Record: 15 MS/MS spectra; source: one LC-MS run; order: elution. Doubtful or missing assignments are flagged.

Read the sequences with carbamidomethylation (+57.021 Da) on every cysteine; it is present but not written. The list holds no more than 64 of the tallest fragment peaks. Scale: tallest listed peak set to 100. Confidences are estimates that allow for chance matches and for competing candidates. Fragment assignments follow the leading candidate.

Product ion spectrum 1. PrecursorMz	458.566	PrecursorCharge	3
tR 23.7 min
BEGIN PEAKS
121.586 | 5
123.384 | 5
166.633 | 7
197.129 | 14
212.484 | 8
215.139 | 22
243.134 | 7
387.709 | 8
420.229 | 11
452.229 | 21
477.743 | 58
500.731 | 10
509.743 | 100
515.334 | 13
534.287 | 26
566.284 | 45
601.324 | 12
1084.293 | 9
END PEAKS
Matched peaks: 215.139 a2, 243.134 b2, 387.709 y7++, 420.229 y8-CH4SO++, 452.229 y8++, 477.743 y9-CH4SO++, 500.731 y9-H2O++, 509.743 y9++, 534.287 y10-CH4SO++, 566.284 y10++
Putative peptide: ELIDEM(+15.99)AAGRPR (prob. 90%)

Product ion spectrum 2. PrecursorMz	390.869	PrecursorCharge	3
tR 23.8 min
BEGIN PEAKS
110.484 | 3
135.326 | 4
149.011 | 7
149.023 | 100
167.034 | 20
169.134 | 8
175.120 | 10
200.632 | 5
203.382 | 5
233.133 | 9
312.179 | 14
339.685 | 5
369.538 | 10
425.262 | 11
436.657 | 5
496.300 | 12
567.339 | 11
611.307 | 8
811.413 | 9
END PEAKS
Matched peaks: 175.120 y1, 233.133 a2, 312.179 y2, 339.685 y6-H2O++, 369.538 prec-CH4SO+++, 425.262 y3, 496.300 y4, 567.339 y5, 611.307 b6-CH4SO, 811.413 y7
Putative peptide: M(+15.99)LVDEAALHR (prob. 99%)

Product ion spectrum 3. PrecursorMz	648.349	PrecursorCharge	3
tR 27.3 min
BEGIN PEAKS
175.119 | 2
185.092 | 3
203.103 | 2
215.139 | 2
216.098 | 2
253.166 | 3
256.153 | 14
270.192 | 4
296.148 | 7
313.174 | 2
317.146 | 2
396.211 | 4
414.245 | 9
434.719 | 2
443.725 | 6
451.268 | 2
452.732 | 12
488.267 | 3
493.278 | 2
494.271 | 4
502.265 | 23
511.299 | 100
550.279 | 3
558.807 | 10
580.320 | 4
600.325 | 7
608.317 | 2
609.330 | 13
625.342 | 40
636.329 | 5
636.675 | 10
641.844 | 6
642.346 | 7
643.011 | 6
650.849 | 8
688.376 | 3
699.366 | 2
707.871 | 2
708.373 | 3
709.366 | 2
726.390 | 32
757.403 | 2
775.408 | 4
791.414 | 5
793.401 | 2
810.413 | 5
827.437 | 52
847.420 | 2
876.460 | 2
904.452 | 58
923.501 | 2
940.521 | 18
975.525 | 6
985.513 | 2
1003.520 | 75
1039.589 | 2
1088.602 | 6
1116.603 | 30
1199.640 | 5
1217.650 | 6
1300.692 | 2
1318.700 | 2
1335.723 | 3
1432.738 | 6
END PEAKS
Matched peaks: 175.119 y1, 185.092 TT-H2O internal, 203.103 TT internal, 215.139 IT internal, 216.098 TN internal, 253.166 b2-NH3, 256.153 y5++, 270.192 b2, 313.174 y6++, 317.146 TTN internal, 414.245 y4, 443.725 b8-H2O++, 452.732 b8++, 494.271 y5-NH3, 502.265 b9++, 511.299 y5, 558.807 b10++, 600.325 b11-H2O++, 608.317 y6-NH3, 609.330 b11++, 625.342 y6, 642.346 prec-H2O+++, 650.849 b12-H2O++, 688.376 b6, 707.871 b13-H2O++, 708.373 y7-H2O, 709.366 y7-NH3, 726.390 y7, 757.403 b7-H2O, 775.408 b7, 810.413 y8-NH3, 827.437 y8, 876.460 b17-NH3++, 904.452 b8, 923.501 y9-NH3, 940.521 y9, 975.525 a9, 985.513 b9-H2O, 1003.520 b9, 1039.589 y10, 1116.603 b10, 1199.640 b11-H2O, 1217.650 b11, 1300.692 b12-H2O, 1318.700 b12, 1432.738 b13
Putative peptide: LRPFSSSEVITTNPPAAR (prob. 99%)

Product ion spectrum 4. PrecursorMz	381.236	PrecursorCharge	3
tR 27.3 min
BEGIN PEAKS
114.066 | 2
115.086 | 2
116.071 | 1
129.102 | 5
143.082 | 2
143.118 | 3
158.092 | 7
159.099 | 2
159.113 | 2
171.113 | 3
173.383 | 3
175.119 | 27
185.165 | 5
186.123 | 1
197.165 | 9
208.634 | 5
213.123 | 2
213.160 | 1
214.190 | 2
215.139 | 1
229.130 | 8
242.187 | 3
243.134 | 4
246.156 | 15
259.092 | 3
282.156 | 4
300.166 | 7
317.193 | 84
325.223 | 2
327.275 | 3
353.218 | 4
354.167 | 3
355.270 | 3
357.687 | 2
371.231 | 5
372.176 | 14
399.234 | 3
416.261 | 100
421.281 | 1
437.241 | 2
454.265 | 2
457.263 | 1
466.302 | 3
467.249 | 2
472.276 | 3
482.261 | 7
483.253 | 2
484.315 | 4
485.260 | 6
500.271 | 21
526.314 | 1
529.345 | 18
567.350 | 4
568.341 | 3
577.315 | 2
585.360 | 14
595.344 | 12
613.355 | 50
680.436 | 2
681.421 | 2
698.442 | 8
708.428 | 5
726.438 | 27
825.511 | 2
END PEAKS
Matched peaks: 115.086 AA-CO internal, 143.082 AA internal, 143.118 VA-CO internal, 158.092 y1-NH3, 159.099 y3++, 171.113 VA internal, 175.119 y1, 185.165 LV-CO internal, 208.634 y4++, 213.160 LV internal, 214.190 a2, 215.139 LE-CO internal, 229.130 y2-NH3, 242.187 b2, 243.134 LE internal, 246.156 y2, 259.092 EE internal, 300.166 y3-NH3, 317.193 y3, 353.218 b3-H2O, 354.167 LEE-H2O internal, 371.231 b3, 372.176 LEE internal, 399.234 y4-NH3, 416.261 y4, 472.276 a4, 482.261 b4-H2O, 485.260 LEEL internal, 500.271 b4, 529.345 y5, 585.360 a5, 595.344 b5-H2O, 613.355 b5, 698.442 a6, 708.428 b6-H2O, 726.438 b6, 825.511 b7
Putative peptide: KLEELLVAAR (prob. 99%)

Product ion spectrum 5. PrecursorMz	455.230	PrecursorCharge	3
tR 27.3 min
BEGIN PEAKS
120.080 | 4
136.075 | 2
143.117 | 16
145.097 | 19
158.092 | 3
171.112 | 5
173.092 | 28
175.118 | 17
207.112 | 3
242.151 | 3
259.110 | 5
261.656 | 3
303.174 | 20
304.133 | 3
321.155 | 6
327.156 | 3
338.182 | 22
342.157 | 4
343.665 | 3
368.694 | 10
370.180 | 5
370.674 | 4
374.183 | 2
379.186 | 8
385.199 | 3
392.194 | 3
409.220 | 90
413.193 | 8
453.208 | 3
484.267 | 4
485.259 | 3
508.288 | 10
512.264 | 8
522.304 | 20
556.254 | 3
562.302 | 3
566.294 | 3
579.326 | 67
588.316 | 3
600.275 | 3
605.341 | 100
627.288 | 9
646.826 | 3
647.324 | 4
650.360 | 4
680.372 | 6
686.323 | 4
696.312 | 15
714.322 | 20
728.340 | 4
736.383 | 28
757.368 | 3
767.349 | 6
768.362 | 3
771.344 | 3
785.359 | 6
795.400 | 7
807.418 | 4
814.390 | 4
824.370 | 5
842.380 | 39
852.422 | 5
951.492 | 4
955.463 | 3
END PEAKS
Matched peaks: 120.080 F immonium, 136.075 Y immonium, 143.117 GL-CO internal, 158.092 y1-NH3, 171.112 GL internal, 175.118 y1, 242.151 AGL internal, 261.656 y4++, 321.155 y2-NH3, 338.182 y2, 342.157 GFH internal, 385.199 a4, 392.194 y3-NH3, 409.220 y3, 413.193 b4, 484.267 a5, 512.264 b5, 522.304 y4, 562.302 y5-NH3, 579.326 y5, 627.288 b6, 646.826 y12++, 647.324 y12++ iso1, 650.360 y6, 686.323 a7, 696.312 b7-H2O, 714.322 b7, 757.368 a8, 767.349 b8-H2O, 785.359 b8, 814.390 a9, 824.370 b9-H2O, 842.380 b9, 852.422 y8, 951.492 y9, 955.463 b10
Putative peptide: AGFHVDSAGLAYR (prob. 99%)

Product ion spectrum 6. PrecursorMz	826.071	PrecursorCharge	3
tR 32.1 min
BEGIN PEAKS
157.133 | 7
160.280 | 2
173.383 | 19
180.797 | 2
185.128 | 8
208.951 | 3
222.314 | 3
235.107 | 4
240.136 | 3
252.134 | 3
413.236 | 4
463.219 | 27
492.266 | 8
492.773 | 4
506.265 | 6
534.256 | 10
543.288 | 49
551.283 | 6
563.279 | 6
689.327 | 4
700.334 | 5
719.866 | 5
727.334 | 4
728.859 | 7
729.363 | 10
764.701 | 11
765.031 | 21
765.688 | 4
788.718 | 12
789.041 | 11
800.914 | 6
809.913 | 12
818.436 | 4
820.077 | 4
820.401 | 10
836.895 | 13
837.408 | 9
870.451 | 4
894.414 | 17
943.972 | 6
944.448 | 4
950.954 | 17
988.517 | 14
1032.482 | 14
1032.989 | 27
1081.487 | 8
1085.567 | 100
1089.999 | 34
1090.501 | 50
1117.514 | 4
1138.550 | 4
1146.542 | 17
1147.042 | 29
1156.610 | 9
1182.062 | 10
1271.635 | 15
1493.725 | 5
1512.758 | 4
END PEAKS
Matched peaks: 157.133 a2, 185.128 b2, 413.236 b4, 463.219 AIDY internal, 492.266 y9++, 563.279 y5, 700.334 y6, 719.866 y13-H2O++, 728.859 y13++, 729.363 y13++ iso1, 764.701 y20+++, 765.031 y20+++ iso1, 820.077 prec-H2O+++, 820.401 prec-NH3+++, 836.895 y15++, 870.451 y8, 894.414 y16++, 950.954 y17++, 1032.482 y18++, 1032.989 y18++ iso1, 1081.487 y19-NH3++, 1089.999 y19++, 1090.501 y19++ iso1, 1146.542 y20++, 1147.042 y20++ iso1, 1182.062 y21++
Putative peptide: LAIDYLDTDSRDDLGIHTTGER (prob. 99%)

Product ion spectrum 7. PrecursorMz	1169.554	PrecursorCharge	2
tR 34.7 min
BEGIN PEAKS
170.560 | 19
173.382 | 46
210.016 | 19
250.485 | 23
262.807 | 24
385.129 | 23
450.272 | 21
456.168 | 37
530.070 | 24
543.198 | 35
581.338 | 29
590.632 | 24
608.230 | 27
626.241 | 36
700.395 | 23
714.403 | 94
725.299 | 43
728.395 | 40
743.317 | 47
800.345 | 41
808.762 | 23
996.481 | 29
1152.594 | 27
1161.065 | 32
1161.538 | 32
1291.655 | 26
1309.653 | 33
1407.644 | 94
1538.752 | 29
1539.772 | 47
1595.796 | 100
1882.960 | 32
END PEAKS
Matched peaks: 385.129 b3, 456.168 b4, 543.198 b5, 581.338 y5, 626.241 b6-H2O, 725.299 b7-H2O, 728.395 y6, 743.317 b7, 800.345 b8, 1538.752 y13, 1595.796 y14, 1882.960 y17
Putative peptide: CSHASTVGPVDEEQLFYLASK (prob. 90%)

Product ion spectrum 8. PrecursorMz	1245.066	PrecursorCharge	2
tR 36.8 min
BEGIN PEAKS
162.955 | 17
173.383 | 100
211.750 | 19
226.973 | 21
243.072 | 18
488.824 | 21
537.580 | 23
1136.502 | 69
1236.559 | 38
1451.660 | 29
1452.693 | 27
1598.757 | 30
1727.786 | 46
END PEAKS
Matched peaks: 1136.502 y11, 1236.559 prec-NH3++, 1451.660 y14, 1598.757 y15, 1727.786 y16
Putative peptide: QAYGGEGVEFTTLSDVDCGALGSR (prob. 60%)

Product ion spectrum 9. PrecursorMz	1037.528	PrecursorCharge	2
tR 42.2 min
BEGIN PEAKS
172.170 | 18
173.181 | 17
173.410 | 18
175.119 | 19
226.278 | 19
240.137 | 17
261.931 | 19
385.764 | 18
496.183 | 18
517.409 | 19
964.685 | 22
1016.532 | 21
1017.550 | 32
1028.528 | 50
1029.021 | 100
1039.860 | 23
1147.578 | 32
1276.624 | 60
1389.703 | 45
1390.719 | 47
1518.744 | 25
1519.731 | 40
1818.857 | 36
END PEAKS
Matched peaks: 175.119 y1, 240.137 b2-NH3, 1016.532 y10, 1028.528 prec-H2O++, 1029.021 prec-NH3++, 1147.578 y11, 1276.624 y12, 1389.703 y13, 1518.744 y14
Putative peptide: QKDALEIEMLELAASAADR (prob. 90%)

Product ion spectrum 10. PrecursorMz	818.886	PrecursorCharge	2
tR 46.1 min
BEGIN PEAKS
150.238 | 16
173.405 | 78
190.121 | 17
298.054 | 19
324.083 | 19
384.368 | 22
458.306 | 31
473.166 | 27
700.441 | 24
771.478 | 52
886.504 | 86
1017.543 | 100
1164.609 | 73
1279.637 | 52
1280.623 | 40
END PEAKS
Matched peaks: 458.306 y4, 473.166 b4, 700.441 y6, 771.478 y7, 886.504 y8, 1017.543 y9, 1164.609 y10, 1279.637 y11
Putative peptide: DNQDFMDALEVIAR (prob. 99%)

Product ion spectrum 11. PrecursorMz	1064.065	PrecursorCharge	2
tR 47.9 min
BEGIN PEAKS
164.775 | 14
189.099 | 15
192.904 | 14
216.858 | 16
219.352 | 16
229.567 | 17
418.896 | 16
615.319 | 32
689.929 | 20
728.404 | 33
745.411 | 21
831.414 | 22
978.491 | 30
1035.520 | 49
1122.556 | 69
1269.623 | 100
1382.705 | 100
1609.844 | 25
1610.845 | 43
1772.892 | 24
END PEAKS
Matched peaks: 615.319 b6-NH3, 728.404 b7-NH3, 745.411 b7, 978.491 y9, 1035.520 y10, 1122.556 y11, 1269.623 y12, 1382.705 y13, 1609.844 y15, 1610.845 y15 iso1, 1772.892 y16
Putative peptide: IGAIYNIIFSGFSANALAER (prob. 90%)

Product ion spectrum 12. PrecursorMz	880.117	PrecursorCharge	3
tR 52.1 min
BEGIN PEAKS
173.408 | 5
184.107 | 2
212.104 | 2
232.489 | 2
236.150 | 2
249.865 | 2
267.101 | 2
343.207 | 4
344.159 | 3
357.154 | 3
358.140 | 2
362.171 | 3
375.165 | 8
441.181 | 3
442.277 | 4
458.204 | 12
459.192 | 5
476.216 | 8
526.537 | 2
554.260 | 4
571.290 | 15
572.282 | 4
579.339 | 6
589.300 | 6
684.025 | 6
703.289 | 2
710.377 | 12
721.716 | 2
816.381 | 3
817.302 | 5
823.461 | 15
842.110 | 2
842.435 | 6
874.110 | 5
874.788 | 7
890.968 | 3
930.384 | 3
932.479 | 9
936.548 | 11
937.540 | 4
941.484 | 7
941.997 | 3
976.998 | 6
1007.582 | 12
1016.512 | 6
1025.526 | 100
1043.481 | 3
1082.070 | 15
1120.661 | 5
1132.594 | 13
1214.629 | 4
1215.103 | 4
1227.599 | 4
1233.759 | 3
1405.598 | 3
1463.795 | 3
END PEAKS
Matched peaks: 184.107 a2, 212.104 b2, 343.207 y3, 344.159 PYT-H2O internal, 357.154 b3-H2O, 358.140 b3-NH3, 362.171 PYT internal, 375.165 b3, 442.277 y4, 458.204 b4-H2O, 459.192 b4-NH3, 476.216 b4, 571.290 b5-H2O, 572.282 b5-NH3, 579.339 y5, 589.300 b5, 710.377 y6, 823.461 y7, 842.110 y22+++, 874.110 prec-H2O+++, 890.968 y15++, 932.479 y16-H2O++, 936.548 y8, 941.484 y16++, 976.998 y17++, 1007.582 y9, 1016.512 y18-H2O++, 1025.526 y18++, 1043.481 b9-NH3, 1082.070 y19++, 1120.661 y10, 1132.594 y20++, 1233.759 y11, 1405.598 b12, 1463.795 y13
Putative peptide: NPYTLPATW(+15.99)DDDLLAILMHVRPA (prob. 99%)

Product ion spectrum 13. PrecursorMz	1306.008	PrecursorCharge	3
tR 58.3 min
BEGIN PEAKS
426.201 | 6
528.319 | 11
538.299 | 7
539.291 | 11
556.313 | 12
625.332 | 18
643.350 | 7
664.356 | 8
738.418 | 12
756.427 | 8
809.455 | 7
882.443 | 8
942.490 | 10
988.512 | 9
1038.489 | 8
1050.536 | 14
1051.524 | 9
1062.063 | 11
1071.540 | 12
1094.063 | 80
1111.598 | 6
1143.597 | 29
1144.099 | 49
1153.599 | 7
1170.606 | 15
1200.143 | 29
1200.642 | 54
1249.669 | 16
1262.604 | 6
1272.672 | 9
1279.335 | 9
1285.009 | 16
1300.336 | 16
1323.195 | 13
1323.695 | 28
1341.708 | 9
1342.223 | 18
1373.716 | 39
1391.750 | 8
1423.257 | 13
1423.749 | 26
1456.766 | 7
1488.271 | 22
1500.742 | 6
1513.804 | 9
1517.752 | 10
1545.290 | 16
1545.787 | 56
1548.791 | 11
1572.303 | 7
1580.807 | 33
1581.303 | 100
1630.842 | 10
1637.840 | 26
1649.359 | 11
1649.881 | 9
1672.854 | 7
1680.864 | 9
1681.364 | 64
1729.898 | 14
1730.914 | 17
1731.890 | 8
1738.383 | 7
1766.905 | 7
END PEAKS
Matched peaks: 426.201 b5-NH3, 528.319 a6, 538.299 b6-H2O, 539.291 b6-NH3, 556.313 b6, 625.332 b7-H2O, 643.350 b7, 664.356 y5, 738.418 b8-H2O, 756.427 b8, 809.455 b9-H2O, 942.490 b10, 1050.536 y9, 1062.063 y20-CH4SO++, 1071.540 b11, 1094.063 y20++, 1111.598 y21-CH4SO++, 1143.597 y21++, 1144.099 y21++ iso1, 1170.606 b12, 1200.143 y22++, 1200.642 y22++ iso1, 1249.669 y23++, 1262.604 y11, 1300.336 prec-NH3+++, 1323.195 y24++, 1323.695 y24++ iso1, 1373.716 y25++, 1423.257 y26++, 1423.749 y26++ iso1, 1500.742 b15-NH3, 1517.752 b15, 1545.290 y28++, 1545.787 y28++ iso1, 1572.303 y29-NH3++, 1580.807 y29++, 1581.303 y29++ iso1, 1630.842 b16, 1680.864 y31++, 1729.898 b17, 1730.914 b17 iso1
Putative peptide: TGINGLSIADEVTM(+15.99)VIVPDLVTAATRPDGTIDLAM(+15.99)WK (prob. 90%)

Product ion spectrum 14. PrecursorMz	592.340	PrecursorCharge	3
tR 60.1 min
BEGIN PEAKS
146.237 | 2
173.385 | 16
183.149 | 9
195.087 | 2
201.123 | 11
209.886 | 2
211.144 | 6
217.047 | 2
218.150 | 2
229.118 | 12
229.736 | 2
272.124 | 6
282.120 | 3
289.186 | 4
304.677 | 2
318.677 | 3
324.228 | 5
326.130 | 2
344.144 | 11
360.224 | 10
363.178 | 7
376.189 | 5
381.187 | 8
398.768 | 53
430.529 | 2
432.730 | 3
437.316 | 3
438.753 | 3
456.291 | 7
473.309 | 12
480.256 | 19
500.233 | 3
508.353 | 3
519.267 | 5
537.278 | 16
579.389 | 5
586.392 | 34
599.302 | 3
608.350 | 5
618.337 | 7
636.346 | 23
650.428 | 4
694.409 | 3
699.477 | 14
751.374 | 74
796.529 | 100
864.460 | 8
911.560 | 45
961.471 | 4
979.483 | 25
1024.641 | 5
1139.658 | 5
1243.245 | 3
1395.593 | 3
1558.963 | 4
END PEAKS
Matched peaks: 183.149 PI-CO internal, 195.087 b2, 201.123 y2-NH3, 211.144 PI internal, 218.150 y2, 229.118 DI internal, 272.124 GVD internal, 282.120 b3, 289.186 y3, 318.677 b7++, 324.228 PIL internal, 344.144 DID internal, 360.224 y4, 363.178 b4-H2O, 376.189 b8++, 381.187 b4, 398.768 y8++, 432.730 b9++, 437.316 PILL internal, 473.309 y5, 480.256 b5, 508.353 PILLA internal, 519.267 b6-H2O, 537.278 b6, 579.389 PILLAA internal, 586.392 y6, 608.350 a7, 618.337 b7-H2O, 636.346 b7, 699.477 y7, 751.374 b8, 796.529 y8, 864.460 b9, 911.560 y9, 961.471 b10-H2O, 979.483 b10, 1024.641 y10, 1139.658 y11
Putative peptide: GHSVVGVDIDPILLAAAK (prob. 99%)

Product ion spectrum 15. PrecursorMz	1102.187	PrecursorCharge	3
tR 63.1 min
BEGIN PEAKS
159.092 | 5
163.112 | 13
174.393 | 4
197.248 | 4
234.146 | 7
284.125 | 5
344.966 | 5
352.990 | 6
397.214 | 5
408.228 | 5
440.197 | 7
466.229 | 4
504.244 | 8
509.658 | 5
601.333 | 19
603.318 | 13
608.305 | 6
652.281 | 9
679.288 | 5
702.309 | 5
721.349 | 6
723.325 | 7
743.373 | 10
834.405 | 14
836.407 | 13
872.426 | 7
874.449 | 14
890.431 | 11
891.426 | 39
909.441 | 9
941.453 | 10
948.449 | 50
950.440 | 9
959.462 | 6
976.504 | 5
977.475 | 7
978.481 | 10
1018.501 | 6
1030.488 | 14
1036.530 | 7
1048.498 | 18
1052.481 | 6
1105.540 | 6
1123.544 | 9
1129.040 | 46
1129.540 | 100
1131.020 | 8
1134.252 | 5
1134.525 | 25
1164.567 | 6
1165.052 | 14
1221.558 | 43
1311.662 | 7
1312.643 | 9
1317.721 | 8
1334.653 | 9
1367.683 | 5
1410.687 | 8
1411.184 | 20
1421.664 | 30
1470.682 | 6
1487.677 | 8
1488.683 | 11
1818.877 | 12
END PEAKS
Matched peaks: 159.092 W immonium, 234.146 y2, 284.125 PDA internal, 440.197 PGGPM internal, 504.244 b5, 603.318 b6, 608.305 y5, 834.405 y7, 872.426 b9-H2O, 890.431 b9, 891.426 y8, 909.441 y17++, 948.449 y9, 959.462 b10-H2O, 977.475 b10, 1030.488 b11-H2O, 1048.498 b11, 1129.040 y22++, 1129.540 y22++ iso1, 1134.525 y10, 1164.567 y23++, 1221.558 y11, 1334.653 y12, 1421.664 y13, 1487.677 b16, 1488.683 b16 iso1
Putative peptide: GFIDAVSEASAPGGPMPDAISISWGGPESTWSK (prob. 90%)

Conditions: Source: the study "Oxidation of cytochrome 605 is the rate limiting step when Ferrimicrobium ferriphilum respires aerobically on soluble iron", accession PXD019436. Organism: Ferrimicrobium acidiphilum DSM 19497. Recorded for this sample: strain: DSM 19497; material: cells. Digestion: trypsin. Setup: Orbitrap Fusion, HCD.